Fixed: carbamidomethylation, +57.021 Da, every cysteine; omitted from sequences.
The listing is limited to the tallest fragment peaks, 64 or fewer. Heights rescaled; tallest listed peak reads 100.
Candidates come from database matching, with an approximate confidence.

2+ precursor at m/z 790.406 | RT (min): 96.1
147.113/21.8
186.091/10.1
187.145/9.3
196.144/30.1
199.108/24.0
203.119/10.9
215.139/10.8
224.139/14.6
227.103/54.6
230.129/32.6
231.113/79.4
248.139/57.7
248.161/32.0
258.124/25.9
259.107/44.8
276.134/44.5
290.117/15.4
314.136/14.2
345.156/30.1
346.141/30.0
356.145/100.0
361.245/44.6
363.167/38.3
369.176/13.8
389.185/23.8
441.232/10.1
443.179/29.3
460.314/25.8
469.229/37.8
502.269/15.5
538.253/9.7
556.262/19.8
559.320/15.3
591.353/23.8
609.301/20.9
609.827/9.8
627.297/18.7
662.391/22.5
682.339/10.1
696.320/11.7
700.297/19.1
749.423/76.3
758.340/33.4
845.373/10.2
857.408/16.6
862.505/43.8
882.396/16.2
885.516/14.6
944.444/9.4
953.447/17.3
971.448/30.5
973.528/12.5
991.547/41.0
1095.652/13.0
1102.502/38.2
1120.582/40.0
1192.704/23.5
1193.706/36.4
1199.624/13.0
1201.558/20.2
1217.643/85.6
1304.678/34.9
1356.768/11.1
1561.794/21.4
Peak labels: int(PEE) 356.15, y11 1217.64, y7 749.42, a2 248.14, int(PE) 227.10, b2-NH3 259.11, y3 361.25, b2 276.13, y8 862.51, y9 991.55, b3 363.17, int(PEEI) 469.23, y12 1304.68, y2 248.16, b9-H2O 971.45, b3-H2O 345.16, b3-NH3 346.14, int(SPEE) 443.18, b2-H2O 258.12, y4 460.31, int(PE-CO) 199.11, int(SAMV) 389.19, y5 591.35, y6 662.39, y1 147.11, b11-H2O 1201.56, int(PEEIS) 556.26, b6-H2O 700.30, int(PEEISA) 627.30, int(SAM) 290.12, int(SPE) 314.14, y11-H2O 1199.62, int(LT) 215.14, int(LT-CO) 187.15
Possible identities:
1) QFSPEEISAMVLTK (prob. 0.99)
PTMs: none; Molecular formula: C70H114N16O23S; Monoisotopic mass: 1578.7963 Da; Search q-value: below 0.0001; Protein match: Uncharacterized protein (g.27094, A0A1B6F5Q6); Precursor neutral mass: 1578.797 Da

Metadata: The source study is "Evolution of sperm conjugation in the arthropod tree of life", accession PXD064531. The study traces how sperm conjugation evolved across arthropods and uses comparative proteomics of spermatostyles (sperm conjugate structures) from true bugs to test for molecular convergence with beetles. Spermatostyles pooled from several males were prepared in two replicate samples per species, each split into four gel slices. Experimental condition: organism: Cuerna striata; material: spermatostyles (pooled from several males); extract: SDS-PAGE gel slice, in-gel tryptic digest; fraction: gel slice 3. The sample was digested using trypsin. The instrument was Orbitrap Fusion Lumos.